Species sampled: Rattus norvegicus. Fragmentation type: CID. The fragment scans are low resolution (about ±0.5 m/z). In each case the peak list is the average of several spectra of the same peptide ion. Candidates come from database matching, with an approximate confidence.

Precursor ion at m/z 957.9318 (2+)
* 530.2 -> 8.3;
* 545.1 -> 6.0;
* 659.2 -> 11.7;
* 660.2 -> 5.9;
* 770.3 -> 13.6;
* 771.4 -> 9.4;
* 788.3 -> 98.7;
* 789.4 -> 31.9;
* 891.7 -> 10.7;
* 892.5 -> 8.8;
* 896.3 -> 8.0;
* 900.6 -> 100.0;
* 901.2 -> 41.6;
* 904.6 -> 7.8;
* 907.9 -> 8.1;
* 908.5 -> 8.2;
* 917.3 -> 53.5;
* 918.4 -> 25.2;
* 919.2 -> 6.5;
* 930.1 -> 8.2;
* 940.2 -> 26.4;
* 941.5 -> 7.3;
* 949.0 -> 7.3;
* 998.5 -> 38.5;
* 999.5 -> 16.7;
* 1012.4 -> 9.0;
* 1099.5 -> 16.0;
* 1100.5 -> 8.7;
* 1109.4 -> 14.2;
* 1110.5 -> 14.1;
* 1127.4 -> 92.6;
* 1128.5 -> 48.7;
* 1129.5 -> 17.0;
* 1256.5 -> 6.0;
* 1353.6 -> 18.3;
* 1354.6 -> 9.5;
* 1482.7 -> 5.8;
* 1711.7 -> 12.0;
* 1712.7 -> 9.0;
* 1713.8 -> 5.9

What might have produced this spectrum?
DREEEEEPLPEQTEGK
Certainty: 99%

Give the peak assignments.
530.2 -> b4, 545.1 -> y5-NH3, 659.2 -> b5, 660.2 -> b5 iso1, 770.3 -> y7-H2O or b6-H2O, 788.3 -> y7 or b6, 900.6 -> y15 2+, 917.3 -> b7, 918.4 -> b7 iso1, 949.0 -> p-H2O 2+, 998.5 -> y9, 999.5 -> y9 iso1, 1109.4 -> b9-H2O, 1127.4 -> b9 or y10, 1256.5 -> y11, 1353.6 -> b11, 1354.6 -> b11 iso1, 1711.7 -> b14, 1712.7 -> b14 iso1

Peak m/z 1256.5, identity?
The peak at m/z 1256.5 is y11: the last 11 residues (EEPLPEQTEGK), charge 1+.

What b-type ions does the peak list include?
b4, b5, b7, b11 and b14.